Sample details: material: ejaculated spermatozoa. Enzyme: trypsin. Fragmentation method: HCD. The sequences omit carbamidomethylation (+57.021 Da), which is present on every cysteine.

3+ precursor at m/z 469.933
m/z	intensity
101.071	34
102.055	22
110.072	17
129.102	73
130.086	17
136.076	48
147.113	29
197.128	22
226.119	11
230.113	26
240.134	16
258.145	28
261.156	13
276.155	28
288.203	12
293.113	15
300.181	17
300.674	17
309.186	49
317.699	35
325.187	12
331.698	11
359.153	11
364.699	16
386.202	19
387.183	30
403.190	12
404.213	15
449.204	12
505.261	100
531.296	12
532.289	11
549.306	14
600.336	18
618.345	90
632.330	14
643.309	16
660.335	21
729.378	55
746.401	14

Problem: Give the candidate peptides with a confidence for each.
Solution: KKYELQLTQEK - confident

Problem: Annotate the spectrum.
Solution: 101.071 -> imm Q | 102.055 -> imm E | 129.102 -> b2++ | 130.086 -> y1-NH3 | 136.076 -> imm Y | 147.113 -> y1 | 230.113 -> internal TQ | 258.145 -> y2-H2O | 276.155 -> y2 | 293.113 -> internal YE | 300.674 -> y5-H2O++ | 331.698 -> b5++ | 364.699 -> y6-H2O++ | 386.202 -> y3-H2O | 404.213 -> y3 | 505.261 -> y4 | 531.296 -> b4-H2O | 549.306 -> b4 | 600.336 -> y5-H2O | 618.345 -> y5 | 729.378 -> y6-NH3 | 746.401 -> y6

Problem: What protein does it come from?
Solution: Testis-specific gene 10 protein (TSGA10, Q9BZW7), residues 224 to 234.

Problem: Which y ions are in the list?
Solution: y1, y2, y3, y4, y5 and y6.

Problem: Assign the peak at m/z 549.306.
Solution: m/z 549.306 corresponds to b4, i.e. the first 4 residues (KKYE), charge 1+.

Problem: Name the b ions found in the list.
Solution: b2, b4 and b5.